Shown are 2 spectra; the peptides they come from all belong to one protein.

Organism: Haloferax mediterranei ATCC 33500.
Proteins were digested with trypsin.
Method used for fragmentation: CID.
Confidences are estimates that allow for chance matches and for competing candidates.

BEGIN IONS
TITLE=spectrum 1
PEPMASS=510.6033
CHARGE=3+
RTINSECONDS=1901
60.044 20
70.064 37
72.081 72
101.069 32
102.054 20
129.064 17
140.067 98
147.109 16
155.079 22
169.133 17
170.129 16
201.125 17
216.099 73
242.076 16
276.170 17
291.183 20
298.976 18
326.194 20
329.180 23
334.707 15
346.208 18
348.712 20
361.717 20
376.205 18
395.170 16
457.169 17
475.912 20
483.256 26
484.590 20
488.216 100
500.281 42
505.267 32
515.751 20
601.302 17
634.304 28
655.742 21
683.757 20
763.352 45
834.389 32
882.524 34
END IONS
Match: SQLK(+43.01)PVAEEQETK
Confidence: very likely
Alternative assignments: none
Marked peaks: 505.267 y4 | 634.304 y5 | 763.352 y6 | 834.389 y7 | 515.751 y9++ | 601.302 y10++ | 216.099 b2 | 329.180 b3 | 500.281 b4 | 348.712 b6++ | 483.256 b4-NH3 | 60.044 a1 | 70.064 P immonium | 72.081 V immonium | 102.054 E immonium

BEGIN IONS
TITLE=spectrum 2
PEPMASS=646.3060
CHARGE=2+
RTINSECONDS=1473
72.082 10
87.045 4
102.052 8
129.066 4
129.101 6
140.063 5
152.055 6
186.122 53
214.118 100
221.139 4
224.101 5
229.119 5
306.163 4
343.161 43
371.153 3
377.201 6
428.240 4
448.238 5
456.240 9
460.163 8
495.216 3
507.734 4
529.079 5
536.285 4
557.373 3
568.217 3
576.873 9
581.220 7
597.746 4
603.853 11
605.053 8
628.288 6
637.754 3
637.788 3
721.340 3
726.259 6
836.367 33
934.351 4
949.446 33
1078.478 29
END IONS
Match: NVEIN(+0.98)GESATEK
Confidence: near certain
Alternative assignments: none
Marked peaks: 377.201 y3 | 448.238 y4 | 721.340 y7 | 836.367 y8 | 949.446 y9 | 1078.478 y10 | 214.118 b2 | 343.161 b3 | 456.240 b4 | 628.288 b6 | 129.101 y1-H2O | 186.122 a2 | 637.788 parent-NH3++ | 229.119 internal VE | 72.082 V immonium

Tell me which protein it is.
2-oxo acid dehydrogenase subunit E2 (pdhC, I3R8Q8).

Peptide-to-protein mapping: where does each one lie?
NVEINGESATEK (167-178), SQLKPVAEEQETK (313-325).

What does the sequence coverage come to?
Coverage 5% (25/500 residues).